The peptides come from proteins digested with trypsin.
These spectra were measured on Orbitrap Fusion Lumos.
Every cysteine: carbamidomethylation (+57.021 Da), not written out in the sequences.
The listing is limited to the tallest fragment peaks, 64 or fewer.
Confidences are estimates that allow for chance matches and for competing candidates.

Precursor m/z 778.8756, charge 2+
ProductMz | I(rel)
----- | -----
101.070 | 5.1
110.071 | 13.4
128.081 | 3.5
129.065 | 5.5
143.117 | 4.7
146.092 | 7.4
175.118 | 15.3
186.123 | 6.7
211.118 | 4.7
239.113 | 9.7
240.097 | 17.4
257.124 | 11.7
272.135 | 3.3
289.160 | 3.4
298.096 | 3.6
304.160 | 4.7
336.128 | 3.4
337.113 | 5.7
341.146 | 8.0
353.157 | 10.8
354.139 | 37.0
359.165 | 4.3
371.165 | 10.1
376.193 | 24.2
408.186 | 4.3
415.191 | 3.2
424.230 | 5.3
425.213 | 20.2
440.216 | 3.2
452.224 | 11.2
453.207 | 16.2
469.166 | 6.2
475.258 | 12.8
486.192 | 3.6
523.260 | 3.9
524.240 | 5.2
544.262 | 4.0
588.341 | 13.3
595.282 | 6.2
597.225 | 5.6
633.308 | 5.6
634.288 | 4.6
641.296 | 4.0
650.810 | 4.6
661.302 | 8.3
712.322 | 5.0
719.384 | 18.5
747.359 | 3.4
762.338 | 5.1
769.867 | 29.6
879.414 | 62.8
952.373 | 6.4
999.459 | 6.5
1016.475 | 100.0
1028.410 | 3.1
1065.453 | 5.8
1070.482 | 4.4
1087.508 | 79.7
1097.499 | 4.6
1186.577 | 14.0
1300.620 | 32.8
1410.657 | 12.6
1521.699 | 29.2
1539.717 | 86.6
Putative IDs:
* QQNVAHCMLVSNR (prob. 99%)
Mods: only the fixed ones
Calculated monoisotopic mass: 1555.7348 Da
Precursor error: +1.2 ppm
Share of listed intensity explained: 70%
Cleavages seen: 11 of 12
Observed mass: 1555.737 Da
Residues the ladder does not order: none
Ions assigned:
101.070  a1
110.071  imm H
175.118  y1
239.113  b2-H2O
240.097  b2-NH3
257.124  b2
272.135  y2-NH3
289.160  y2
298.096  int(HC)
353.157  b3-H2O
354.139  b3-NH3
359.165  y3-NH3
371.165  b3
376.193  y3
440.216  y7²⁺
452.224  b4-H2O
453.207  b4-NH3
475.258  y4
523.260  b5-H2O
524.240  b5-NH3
544.262  y9²⁺
588.341  y5
650.810  y11²⁺
661.302  b6-NH3
719.384  y6
769.867  prec-H2O²⁺
879.414  y7
952.373  b8-NH3
1016.475  y8
1065.453  b9-NH3
1070.482  y9-NH3
1087.508  y9
1186.577  y10
1300.620  y11
1410.657  y12-H2O